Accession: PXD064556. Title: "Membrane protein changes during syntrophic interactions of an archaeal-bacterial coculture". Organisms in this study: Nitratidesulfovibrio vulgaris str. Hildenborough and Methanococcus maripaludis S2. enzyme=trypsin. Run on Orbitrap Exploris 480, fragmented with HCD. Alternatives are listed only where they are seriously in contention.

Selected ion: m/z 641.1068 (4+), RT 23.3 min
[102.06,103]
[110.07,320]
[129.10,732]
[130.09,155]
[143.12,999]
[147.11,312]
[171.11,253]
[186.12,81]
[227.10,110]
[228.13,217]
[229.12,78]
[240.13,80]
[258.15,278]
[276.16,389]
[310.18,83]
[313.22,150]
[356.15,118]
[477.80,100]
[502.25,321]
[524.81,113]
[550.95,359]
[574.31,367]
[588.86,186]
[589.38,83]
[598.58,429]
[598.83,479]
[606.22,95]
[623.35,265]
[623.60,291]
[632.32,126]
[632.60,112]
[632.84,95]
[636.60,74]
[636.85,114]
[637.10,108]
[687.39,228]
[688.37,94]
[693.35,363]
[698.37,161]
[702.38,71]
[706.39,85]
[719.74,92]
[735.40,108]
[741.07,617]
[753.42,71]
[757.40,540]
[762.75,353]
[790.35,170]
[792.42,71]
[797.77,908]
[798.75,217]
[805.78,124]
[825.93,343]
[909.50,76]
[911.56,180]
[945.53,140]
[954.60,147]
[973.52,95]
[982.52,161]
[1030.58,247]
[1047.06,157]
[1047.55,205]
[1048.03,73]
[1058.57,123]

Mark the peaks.
147.11 is y1 +K, 276.16 is y2 +E, 502.25 is y4 +PE, 693.35 is y11 2+, 757.40 is y12 2+ +K, 825.93 is y13 2+ +H, 550.95 is y13 3+, 982.52 is y16 2+ +SLI, 698.37 is y17 3+ +E, 741.07 is y18 3+ +K, 797.77 is y20 3+ +GI, 598.58 is y20 4+, 623.35 is y21 4+ +V, 171.11 is b2 +AV, 228.13 is b3 +G, 911.56 is b9, 524.81 is b10 2+ +H, 588.86 is b11 2+ +K, 1030.58 is b18 2+, 687.39 is b18 3+, 719.74 is b19 3+ +P, 762.75 is b20 3+ +E, 805.78 is b21 3+ +E, 129.10 is y1-H2O, 130.09 is y1-NH3, 258.15 is y2-H2O, 973.52 is y16-H2O 2+, 143.12 is a2, 636.60 is parent-H2O 4+, 636.85 is parent-NH3 4+, 227.10 is internal-EP, 356.15 is internal-EPE, 102.06 is imm. E, 110.07 is imm. H, 598.83 is y20 4+ isotope, 623.60 is y21 4+ isotope, 637.10 is parent-NH3 4+ isotope

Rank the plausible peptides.
AVGIKESLIHKIERNEIEPEEK
Estimated confidence: secure